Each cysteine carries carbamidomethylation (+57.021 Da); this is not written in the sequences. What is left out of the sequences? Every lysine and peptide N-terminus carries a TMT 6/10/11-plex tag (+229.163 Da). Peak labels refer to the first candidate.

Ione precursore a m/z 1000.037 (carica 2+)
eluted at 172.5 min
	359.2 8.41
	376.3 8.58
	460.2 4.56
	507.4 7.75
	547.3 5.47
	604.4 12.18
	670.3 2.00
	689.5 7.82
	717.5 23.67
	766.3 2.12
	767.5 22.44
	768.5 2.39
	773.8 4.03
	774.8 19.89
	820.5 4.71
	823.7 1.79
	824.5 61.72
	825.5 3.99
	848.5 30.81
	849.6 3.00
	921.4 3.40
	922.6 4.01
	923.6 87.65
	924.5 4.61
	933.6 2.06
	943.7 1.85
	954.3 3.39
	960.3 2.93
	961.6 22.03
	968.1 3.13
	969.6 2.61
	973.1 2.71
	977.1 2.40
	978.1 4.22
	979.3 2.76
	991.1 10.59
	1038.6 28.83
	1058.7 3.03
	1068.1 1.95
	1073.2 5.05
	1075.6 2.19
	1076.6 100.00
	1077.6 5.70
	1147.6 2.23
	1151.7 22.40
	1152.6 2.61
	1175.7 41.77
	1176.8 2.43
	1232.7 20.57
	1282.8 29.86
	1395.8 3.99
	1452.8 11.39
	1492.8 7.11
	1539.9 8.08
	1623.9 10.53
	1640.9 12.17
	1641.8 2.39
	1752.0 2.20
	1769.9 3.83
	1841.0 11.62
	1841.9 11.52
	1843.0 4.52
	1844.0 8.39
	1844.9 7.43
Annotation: 376.3 is y(1) +K, 507.4 is y(2) +M, 767.5 is y(4) +PY, 824.5 is y(5) +G, 923.6 is y(6) +V, 1038.6 is y(7) +D, 1151.7 is y(8) +L, 1282.8 is y(9) +M, 1395.8 is y(10) +L, 1452.8 is y(11) +G, 1539.9 is y(12) +S, 1640.9 is y(13) +T, 359.2 is b(1) +E, 460.2 is b(2) +T, 547.3 is b(3) +S, 604.4 is b(4) +G, 717.5 is b(5) +L, 848.5 is b(6) +M, 961.6 is b(7) +L, 1076.6 is b(8) +D, 1175.7 is b(9) +V, 1232.7 is b(10) +G, 1492.8 is b(12) +PY, 1623.9 is b(13) +M, 1058.7 is b(8)-H2O, 689.5 is a(5), 820.5 is a(6), 933.6 is a(7), 1147.6 is a(9), 991.1 is p-H2O++, 768.5 is y(4) isotope, 825.5 is y(5) isotope, 849.6 is b(6) isotope, 924.5 is y(6) isotope, 1077.6 is b(8) isotope, 1152.6 is y(8) isotope, 1176.8 is b(9) isotope, 1641.8 is y(13) isotope
Likeliest peptide: ETSGLMLDVGPYMK (99%)
Modifications: only the fixed ones
Elemental formula: C83[13C]8H149N17[15N]2O26S2
Theoretical neutral mass: 1998.0572 Da
Share of listed intensity explained: 84%
Bonds covered: 12 of 13
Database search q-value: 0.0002
Neutral mass: 1998.059 Da

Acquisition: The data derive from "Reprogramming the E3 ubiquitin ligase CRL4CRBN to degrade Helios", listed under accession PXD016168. Organism of origin: Homo sapiens. Experimental condition: run type: fraction series; strain: Jurkat; material: cells; health: T-cell acute lymphoblastic leukemia cell line; time: 4 hours; tmt channels: vehicle (DMSO) x3, ALV1 1 µM, ALV2 1 µM; fraction: 15. Digest: trypsin. Instrument: Orbitrap Fusion Lumos (fragmentation by CID). Fragments were measured at unit resolution, so match them within 0.5 m/z.